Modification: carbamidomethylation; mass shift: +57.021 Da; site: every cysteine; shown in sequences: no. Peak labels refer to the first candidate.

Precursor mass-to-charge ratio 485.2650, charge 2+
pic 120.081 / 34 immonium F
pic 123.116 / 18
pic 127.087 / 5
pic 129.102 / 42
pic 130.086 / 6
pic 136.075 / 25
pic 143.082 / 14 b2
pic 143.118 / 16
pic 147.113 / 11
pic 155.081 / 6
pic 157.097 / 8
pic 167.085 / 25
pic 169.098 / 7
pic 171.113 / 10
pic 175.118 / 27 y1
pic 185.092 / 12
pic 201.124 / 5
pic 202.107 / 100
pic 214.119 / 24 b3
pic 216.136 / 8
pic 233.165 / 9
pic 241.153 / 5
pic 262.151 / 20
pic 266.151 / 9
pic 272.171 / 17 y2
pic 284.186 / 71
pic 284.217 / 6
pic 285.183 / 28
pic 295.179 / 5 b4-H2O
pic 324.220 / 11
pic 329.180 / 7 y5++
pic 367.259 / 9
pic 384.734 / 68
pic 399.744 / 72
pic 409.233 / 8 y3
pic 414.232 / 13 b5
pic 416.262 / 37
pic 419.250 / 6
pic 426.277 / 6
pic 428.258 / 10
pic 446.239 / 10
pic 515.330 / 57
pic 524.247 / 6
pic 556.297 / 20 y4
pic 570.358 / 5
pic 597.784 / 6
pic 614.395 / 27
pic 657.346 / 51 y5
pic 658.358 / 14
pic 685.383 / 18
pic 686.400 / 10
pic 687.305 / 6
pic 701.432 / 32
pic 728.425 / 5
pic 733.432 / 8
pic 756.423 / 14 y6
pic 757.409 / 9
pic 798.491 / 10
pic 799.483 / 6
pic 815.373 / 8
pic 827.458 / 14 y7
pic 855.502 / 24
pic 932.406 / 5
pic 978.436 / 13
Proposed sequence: AAAVTFHPR (prob. 99%)
Molecular formula: C44H68N14O11 | Calculated monoisotopic mass: 968.5192 Da | Intensity explained: 21% | Protein: Phosphoribosylformylglycinamidine synthase (PFAS, O15067) | Location: 1130-1138 | Taxon: Homo sapiens | Precursor neutral mass: 968.515 Da | Stretches of unproven order: none

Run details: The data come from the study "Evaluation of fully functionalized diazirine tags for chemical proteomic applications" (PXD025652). The sample is from Homo sapiens. Photo-affinity labeling with fully functionalized diazirine tags was used to compare the proteins captured by different tags and probes in human cells. Labeled proteins were enriched on streptavidin and quantified by TMT 10-plex proteomics. Digestion of the proteins employed trypsin. Spectra from Orbitrap Fusion Lumos, fragmentation method HCD.